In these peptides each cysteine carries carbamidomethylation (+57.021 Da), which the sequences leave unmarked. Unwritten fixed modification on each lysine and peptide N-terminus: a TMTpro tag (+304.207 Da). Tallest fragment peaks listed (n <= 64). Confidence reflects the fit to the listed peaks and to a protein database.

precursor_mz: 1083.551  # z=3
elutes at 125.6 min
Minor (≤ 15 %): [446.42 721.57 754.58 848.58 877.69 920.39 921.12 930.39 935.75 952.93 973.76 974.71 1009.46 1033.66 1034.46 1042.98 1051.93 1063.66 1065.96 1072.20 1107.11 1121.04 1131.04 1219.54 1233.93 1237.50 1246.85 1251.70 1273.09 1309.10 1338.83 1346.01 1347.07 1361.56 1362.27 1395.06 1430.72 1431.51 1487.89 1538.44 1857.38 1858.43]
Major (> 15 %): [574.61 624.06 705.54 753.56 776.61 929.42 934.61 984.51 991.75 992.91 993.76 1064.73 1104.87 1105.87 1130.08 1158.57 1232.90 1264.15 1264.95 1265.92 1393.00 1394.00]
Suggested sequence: GAASEQSETVQPGDEILQLGGTAMQGLTR 99%
Backbone bonds with an ion: 15 of 28 | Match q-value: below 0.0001
Identified fragments: y_4 (446.42) | y_5 (574.61) | y_6 (705.54) | y_7 (776.61) | b_6 (848.58) | y_8 (877.69) | y_18-H2O 2+ (920.39) | y_18 2+ (929.42) | y_9 (934.61) | b_16 2+ (952.93) | y_10-H2O (973.76) | y_10 (991.75) | y_10 iso1 (992.91) | b_17 2+ (1009.46) | y_20 2+ (1042.98) | b_8 (1064.73) | y_11 (1104.87) | y_11 iso1 (1105.87) | b_19-H2O 2+ (1121.04) | b_19 2+ (1130.08) | b_20 2+ (1158.57) | y_12 (1232.90) | y_12 iso1 (1233.93) | b_22 2+ (1237.50) | b_10-H2O (1246.85) | b_10 (1264.95) | b_10 iso1 (1265.92) | b_23 2+ (1273.09) | y_13 (1346.01) | y_13 iso1 (1347.07) | b_11 (1393.00) | b_11 iso1 (1394.00) | y_18 (1857.38) | y_18 iso1 (1858.43)

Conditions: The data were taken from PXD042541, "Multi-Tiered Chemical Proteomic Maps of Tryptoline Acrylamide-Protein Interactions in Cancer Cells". The sample under study is from Homo sapiens. Conditions of this sample: strain: Ramos; material: cells. The peptides result from digestion with trypsin. For these spectra the fragmentation method was CID. Fragment tolerance: 0.5 m/z.